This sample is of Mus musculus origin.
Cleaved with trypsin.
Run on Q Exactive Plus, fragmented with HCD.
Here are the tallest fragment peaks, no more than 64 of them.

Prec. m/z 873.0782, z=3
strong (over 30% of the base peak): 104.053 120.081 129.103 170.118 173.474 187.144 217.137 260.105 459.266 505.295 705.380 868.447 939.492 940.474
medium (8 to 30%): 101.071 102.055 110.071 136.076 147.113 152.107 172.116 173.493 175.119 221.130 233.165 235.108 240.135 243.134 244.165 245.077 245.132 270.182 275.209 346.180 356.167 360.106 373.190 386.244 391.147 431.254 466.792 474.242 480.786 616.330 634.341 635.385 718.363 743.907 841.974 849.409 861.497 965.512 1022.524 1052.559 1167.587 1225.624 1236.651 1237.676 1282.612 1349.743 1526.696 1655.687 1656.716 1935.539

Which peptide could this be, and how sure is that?
MLK[+86.0368]MQMLEDEDDLAYAETEKK 0.90

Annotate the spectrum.
101.071  imm Q
102.055  imm E
104.053  imm M
129.103  y1-H2O
136.076  imm Y
147.113  y1
217.137  a2
221.130  b3-H2O^2
235.108  AY internal
243.134  LE internal
245.077  ED internal
245.132  b2
260.105  MQ internal
275.209  y2
346.180  K[+86.0368]M internal
360.106  DED internal
373.190  QML internal
386.244  y3-H2O
391.147  MQM internal
459.266  b3
474.242  K[+86.0368]MQ internal
505.295  y4
616.330  y5-H2O
634.341  y5
705.380  y6
718.363  b5
849.409  b6
868.447  y7
939.492  y8
1052.559  y9
1167.587  y10
1282.612  y11
1526.696  y13

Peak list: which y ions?
y1, y2, y4, y5, y6, y7, y8, y9, y10, y11 and y13.

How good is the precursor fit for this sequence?
Calculated m/z: 873.0742; error: +4.5 ppm.